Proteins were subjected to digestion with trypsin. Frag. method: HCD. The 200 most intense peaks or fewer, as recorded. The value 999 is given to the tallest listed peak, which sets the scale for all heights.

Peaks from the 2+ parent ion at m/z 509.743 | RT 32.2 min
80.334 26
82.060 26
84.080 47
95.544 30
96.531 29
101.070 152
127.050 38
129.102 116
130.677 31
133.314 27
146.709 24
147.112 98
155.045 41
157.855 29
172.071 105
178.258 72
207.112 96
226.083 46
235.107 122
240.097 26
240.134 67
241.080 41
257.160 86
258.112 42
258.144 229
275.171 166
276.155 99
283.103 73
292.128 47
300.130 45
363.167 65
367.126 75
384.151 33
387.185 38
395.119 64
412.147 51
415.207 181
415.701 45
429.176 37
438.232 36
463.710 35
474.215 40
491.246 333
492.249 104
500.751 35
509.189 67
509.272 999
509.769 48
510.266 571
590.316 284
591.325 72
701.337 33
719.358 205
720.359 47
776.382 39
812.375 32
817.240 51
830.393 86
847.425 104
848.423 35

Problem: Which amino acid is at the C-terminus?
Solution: Residue: lysine (K).

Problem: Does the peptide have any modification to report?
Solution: No, none.

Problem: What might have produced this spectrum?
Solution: GNQEVSQEK - 0.99

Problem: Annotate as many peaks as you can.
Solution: 84.080 = K-NH3 immonium | 101.070 = Q immonium | 129.102 = y1-H2O | 147.112 = y1 | 155.045 = b2-NH3 | 172.071 = b2 | 258.144 = y2-H2O | 276.155 = y2 | 283.103 = b3-NH3 | 300.130 = b3 | 387.185 = y3-NH3 | 412.147 = b4-NH3 | 415.207 = y7-H2O++ | 415.701 = y7-NH3++ | 429.176 = b4 | 474.215 = y4-NH3 | 491.246 = y4 | 492.249 = y4 13C | 590.316 = y5 | 701.337 = y6-H2O | 719.358 = y6 | 720.359 = y6 13C | 830.393 = y7-NH3 | 847.425 = y7 | 848.423 = y7 13C

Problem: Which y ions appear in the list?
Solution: y1, y2, y4, y5, y6 and y7.

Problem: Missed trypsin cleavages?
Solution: Missed cleavages: none.

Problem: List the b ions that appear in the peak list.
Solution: b2, b3 and b4.

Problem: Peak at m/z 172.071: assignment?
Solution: The signal at m/z 172.071 is annotated b2: the first 2 residues (GN), charge 1+.